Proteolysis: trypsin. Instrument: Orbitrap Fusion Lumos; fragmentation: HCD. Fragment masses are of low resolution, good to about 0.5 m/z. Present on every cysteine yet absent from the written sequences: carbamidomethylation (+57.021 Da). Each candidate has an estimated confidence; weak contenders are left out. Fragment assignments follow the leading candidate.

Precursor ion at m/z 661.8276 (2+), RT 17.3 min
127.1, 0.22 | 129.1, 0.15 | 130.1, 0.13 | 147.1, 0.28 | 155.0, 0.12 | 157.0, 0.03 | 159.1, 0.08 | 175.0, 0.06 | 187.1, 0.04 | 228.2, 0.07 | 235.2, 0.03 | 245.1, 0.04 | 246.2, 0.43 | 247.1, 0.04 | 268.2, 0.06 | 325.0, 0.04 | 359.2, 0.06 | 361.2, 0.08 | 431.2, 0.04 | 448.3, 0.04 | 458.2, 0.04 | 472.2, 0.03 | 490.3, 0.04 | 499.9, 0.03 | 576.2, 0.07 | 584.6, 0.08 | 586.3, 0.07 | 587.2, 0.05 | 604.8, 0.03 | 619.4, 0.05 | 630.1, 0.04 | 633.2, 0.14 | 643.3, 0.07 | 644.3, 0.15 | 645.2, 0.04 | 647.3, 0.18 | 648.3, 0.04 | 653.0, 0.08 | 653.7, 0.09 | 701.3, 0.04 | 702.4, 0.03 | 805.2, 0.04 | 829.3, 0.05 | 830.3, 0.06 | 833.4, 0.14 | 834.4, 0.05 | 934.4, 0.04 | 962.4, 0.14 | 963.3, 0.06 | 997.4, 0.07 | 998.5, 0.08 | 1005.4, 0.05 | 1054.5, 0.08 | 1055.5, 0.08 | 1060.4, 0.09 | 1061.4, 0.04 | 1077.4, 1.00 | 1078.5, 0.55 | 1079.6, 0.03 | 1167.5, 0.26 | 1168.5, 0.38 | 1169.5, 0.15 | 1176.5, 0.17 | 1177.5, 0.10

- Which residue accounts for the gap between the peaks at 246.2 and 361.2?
  The observed gap, 115.0, agrees with the residue mass of aspartate (D), 115.0.

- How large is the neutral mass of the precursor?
  Applying (m/z − 1.00728) × 2 yields 1321.641 Da.

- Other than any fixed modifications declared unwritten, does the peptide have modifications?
  None to report.

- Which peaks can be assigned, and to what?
  y1 +K at 147.1, y2 +V at 246.2, y3 +D at 361.2, y4 +E at 490.3, b3 +RYQ at 448.3, b4 +Q at 576.2, b5 +A at 647.3, b6 +W at 833.4, b7 +E at 962.4, b8 +D at 1077.4, b9 +V at 1176.5, y2-H2O at 228.2, y4-H2O at 472.2, b3-NH3 at 431.2, b8-NH3 at 1060.4, a5 at 619.4, a7 at 934.4, a1 or y1-H2O at 129.1, p-H2O^2 at 653.0, imm. W at 159.1, b5 M+1 at 648.3, b6 M+1 at 834.4, b7 M+1 at 963.3, b8-NH3 M+1 at 1061.4, b8 M+1 at 1078.5, b9 M+1 at 1177.5

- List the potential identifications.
  RYQQAWEDVK
Confidence in the match: almost certain, 99%

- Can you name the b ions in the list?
  b3, b4, b5, b6, b7, b8 and b9.